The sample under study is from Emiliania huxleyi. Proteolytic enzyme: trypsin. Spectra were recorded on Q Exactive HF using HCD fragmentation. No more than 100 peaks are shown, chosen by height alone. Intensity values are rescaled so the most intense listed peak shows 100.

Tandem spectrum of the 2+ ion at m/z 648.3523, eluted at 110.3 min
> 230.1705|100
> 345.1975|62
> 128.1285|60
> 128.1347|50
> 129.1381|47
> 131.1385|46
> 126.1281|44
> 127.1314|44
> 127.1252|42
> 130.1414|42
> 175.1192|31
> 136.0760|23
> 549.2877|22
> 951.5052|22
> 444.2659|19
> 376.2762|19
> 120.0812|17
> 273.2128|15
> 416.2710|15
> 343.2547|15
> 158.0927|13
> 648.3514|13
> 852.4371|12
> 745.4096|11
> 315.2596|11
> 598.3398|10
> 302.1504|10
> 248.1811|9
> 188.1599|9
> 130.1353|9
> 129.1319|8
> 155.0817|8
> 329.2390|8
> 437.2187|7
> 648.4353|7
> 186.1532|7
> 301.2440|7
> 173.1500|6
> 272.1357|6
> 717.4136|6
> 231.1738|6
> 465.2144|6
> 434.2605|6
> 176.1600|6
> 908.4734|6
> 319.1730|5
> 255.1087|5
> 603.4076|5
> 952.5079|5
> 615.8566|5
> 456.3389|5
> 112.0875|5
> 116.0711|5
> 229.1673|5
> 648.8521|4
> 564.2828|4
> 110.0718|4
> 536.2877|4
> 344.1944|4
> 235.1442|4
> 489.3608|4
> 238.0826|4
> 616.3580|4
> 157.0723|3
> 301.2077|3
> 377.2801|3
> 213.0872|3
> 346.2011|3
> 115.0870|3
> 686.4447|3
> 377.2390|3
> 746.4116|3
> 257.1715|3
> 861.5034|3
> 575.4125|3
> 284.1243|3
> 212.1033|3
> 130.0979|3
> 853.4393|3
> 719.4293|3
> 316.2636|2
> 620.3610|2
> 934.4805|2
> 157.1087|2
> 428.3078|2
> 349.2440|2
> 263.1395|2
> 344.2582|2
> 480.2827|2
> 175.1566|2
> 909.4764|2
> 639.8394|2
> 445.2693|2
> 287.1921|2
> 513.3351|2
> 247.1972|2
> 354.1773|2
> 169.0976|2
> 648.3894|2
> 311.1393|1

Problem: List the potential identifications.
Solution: [TMT6plex]-DVPGFYVNR (0.99)

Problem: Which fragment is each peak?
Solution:
230.17 → intact tag
345.20 → b1
128.13 → reporter
128.13 → reporter
129.14 → reporter
131.14 → reporter
126.13 → reporter
127.13 → reporter
127.13 → reporter
130.14 → reporter
175.12 → y1
136.08 → imm Y
951.51 → y8
444.27 → b2
120.08 → imm F
416.27 → a2
158.09 → y1-NH3
648.35 → precursor++
852.44 → y7
745.41 → b5
598.34 → b4
302.15 → internal PGF
130.14 → reporter
129.13 → reporter
272.14 → y2-NH3
717.41 → a5
231.17 → intact tag iso1
465.21 → internal PGFY
908.47 → b6
952.51 → y8 iso1
112.09 → imm R-NH3
648.85 → precursor++ iso1
564.28 → internal PGFYV
346.20 → b1 iso1
746.41 → b5 iso1
853.44 → y7 iso1
934.48 → y8-NH3
157.11 → y1-H2O
909.48 → b6 iso1
639.84 → precursor-NH3++
445.27 → b2 iso1